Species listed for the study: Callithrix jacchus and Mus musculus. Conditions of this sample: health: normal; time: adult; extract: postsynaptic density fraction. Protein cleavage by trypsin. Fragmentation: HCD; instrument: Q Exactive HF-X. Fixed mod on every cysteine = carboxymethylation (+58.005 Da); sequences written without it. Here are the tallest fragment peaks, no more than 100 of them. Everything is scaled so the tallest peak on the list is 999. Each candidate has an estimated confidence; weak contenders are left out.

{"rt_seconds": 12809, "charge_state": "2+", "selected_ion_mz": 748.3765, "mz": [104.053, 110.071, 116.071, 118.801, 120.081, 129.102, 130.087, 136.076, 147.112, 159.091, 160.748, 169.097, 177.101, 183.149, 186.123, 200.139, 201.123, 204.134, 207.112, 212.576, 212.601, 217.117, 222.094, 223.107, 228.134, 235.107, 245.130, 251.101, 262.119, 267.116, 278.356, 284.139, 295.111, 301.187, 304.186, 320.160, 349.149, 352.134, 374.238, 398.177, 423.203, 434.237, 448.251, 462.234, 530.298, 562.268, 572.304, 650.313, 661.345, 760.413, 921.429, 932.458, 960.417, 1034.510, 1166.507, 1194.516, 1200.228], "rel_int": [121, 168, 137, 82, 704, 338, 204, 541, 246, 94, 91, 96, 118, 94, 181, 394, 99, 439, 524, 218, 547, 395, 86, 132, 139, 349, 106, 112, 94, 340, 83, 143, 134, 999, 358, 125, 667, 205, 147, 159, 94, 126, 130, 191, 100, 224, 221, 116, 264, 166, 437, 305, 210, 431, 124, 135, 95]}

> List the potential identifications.
MYGVLPWNSFPGK, probability 0.99

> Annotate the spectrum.
y(3) = 301.19, Imm-F = 120.08, int. NSF = 349.15, Imm-Y = 136.08, y(2) = 204.13, a(2) = 267.12, y(1)-H2O = 129.10, y(8) = 932.46, b(6) = 661.35, y(1) = 147.11, b(3) = 352.13, y(1)-NH3 = 130.09, y(2)-H2O = 186.12, b(2) = 295.11, y(4) = 448.25, int. YGV = 320.16, Imm-M = 104.05, Imm-W = 159.09

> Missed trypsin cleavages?
None were missed.

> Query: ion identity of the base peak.
The ion at m/z 301.187 is y(3), corresponding to the last 3 residues (PGK), charge 1+.

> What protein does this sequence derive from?
Myelin proteolipid protein (PLP1, A0A8I3WNS3, Callithrix jacchus), residues 302 to 314.

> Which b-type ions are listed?
b2, b3 and b6.